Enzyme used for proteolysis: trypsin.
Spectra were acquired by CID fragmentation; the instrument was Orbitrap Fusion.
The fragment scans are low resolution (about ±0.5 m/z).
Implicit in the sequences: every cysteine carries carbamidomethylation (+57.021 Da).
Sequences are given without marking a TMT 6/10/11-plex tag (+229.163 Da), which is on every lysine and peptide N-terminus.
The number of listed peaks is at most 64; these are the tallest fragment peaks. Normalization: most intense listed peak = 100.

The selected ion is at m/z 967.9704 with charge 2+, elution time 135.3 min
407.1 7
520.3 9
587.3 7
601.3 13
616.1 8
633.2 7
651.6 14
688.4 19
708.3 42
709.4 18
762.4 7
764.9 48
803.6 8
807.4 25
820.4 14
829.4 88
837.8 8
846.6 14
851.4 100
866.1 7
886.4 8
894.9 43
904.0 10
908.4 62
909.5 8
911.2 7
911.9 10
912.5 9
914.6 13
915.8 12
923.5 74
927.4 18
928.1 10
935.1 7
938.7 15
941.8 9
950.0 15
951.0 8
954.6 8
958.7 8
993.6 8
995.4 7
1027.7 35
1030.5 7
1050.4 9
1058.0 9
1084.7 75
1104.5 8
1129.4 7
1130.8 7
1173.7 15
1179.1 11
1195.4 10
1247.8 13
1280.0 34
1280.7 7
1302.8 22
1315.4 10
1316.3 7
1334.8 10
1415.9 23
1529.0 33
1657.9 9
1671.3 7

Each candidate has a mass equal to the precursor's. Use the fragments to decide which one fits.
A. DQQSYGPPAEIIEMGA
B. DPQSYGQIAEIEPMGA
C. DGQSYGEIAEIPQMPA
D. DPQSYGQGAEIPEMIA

Candidate A: DQQSYGPPAEIIEMGA.

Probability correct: 0.99
Matched peaks: 520.3 [y5], 601.3 [b3], 688.4 [b4], 762.4 [y7], 851.4 [b5], 908.4 [b6], 909.5 [b6 13C], 1027.7 [y10], 1084.7 [y11], 1173.7 [b9], 1247.8 [y12], 1302.8 [b10], 1334.8 [y13], 1415.9 [b11], 1529.0 [b12], 1657.9 [b13]